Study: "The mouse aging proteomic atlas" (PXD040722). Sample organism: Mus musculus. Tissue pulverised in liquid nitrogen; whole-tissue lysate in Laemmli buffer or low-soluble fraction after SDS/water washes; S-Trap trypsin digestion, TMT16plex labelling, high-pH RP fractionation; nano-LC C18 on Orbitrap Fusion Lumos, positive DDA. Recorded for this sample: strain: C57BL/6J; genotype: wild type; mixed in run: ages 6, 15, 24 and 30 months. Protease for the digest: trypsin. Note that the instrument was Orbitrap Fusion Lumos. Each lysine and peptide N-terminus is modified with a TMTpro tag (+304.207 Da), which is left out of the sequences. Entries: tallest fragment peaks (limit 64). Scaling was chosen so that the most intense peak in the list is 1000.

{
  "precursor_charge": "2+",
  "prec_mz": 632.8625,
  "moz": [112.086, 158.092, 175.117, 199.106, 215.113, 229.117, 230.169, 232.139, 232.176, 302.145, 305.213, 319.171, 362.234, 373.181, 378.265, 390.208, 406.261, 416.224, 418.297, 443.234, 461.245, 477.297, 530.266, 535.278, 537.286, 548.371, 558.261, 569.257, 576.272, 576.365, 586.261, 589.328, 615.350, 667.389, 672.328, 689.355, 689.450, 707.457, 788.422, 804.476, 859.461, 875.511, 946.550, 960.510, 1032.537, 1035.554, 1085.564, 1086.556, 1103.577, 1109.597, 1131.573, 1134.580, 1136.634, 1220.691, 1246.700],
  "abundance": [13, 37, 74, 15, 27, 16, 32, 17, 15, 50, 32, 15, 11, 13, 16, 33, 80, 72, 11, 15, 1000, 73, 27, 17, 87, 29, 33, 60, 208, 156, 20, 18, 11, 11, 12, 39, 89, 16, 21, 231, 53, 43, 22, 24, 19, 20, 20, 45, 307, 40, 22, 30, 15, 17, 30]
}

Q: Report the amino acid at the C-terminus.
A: The residue is arginine (R).

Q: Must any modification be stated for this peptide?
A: Reportable modification: yes; deamidation on N5.

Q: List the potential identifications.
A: TAVIN[+0.9840]AASGR
Confidence: confident, 99%

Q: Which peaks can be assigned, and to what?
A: [(175.117, "y1"), (232.139, "y2"), (319.171, "y3"), (390.208, "y4"), (461.245, "y5"), (576.272, "y6"), (689.355, "y7"), (788.422, "y8"), (859.461, "y9"), (406.261, "b1"), (477.297, "b2"), (576.365, "b3"), (689.450, "b4"), (804.476, "b5"), (875.511, "b6"), (946.550, "b7"), (158.092, "y1-NH3"), (215.113, "y2-NH3"), (302.145, "y3-NH3"), (373.181, "y4-NH3"), (443.234, "y5-H2O"), (558.261, "y6-H2O"), (672.328, "y7-NH3"), (378.265, "a1"), (548.371, "a3"), (229.117, "int(IN[+0.9840])"), (112.086, "imm. R-NH3"), (305.213, "tag ion")]

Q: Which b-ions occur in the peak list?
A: b1, b2, b3, b4, b5, b6 and b7.

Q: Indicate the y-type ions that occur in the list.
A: y1, y2, y3, y4, y5, y6, y7, y8 and y9.

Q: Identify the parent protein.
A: Maltose/maltodextrin-binding periplasmic protein (malE, P0AEX9, Escherichia coli), residues 371 to 380.

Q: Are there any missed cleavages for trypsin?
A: No, none.